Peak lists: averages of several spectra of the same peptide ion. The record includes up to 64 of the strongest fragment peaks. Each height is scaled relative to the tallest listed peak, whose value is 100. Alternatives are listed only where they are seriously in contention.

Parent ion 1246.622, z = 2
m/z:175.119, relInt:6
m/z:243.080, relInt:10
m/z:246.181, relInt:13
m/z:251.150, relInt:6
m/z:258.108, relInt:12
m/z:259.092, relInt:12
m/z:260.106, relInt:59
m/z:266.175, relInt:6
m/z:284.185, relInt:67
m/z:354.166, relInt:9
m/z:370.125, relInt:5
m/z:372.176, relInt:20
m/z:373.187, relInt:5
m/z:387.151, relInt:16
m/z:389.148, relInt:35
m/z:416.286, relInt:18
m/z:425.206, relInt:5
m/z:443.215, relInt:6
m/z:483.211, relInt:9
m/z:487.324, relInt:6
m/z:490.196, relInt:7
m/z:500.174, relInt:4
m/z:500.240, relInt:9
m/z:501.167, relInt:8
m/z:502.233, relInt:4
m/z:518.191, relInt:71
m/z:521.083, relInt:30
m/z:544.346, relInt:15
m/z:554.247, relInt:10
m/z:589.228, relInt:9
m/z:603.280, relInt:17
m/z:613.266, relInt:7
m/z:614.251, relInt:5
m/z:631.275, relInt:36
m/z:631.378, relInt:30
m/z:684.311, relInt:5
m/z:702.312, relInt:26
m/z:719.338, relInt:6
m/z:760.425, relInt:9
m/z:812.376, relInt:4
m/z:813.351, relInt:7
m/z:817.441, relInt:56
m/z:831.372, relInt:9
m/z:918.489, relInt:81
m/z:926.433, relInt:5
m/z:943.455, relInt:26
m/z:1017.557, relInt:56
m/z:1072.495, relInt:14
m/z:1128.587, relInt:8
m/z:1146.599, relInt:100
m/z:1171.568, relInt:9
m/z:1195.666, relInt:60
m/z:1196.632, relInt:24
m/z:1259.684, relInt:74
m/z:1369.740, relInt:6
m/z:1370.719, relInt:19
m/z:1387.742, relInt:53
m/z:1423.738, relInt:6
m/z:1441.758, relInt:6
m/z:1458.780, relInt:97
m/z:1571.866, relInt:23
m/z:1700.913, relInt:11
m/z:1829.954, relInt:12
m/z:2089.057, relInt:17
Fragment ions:
1146.599,y12
1458.780,y15
918.489,y10
1259.684,y13
260.106,b2
1017.557,y11
817.441,y9
1387.742,y14
631.378,y7
1571.866,y16
372.176,EEI internal
1370.719,y14-NH3
416.286,y4
387.151,QEE internal
544.346,y6
246.181,y2
1829.954,y18
258.108,QE internal
259.092,EE internal
1700.913,y17
243.080,b2-NH3
760.425,y8
500.240,QEEI internal
354.166,EEI-H2O internal
1128.587,y12-H2O
1441.758,y15-NH3
1369.740,y14-H2O
443.215,EEIA internal
487.324,y5
Assignment: MQKM[+15.9949]QEEIAQLEVTGESGAGLVK
P(correct): 0.90
Competing matches: M[+15.9949]QKMQEEIAQLEVTGESGAGLVK, 0.10
Monoisotopic mass: 2491.2298 Da
Share of listed intensity explained: 60%
Order not shown by the fragments: M1-Q2, K3-Q5, G20-L21, V22-K23

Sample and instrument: The sample analysed here came from Escherichia coli. Dissociation method: HCD.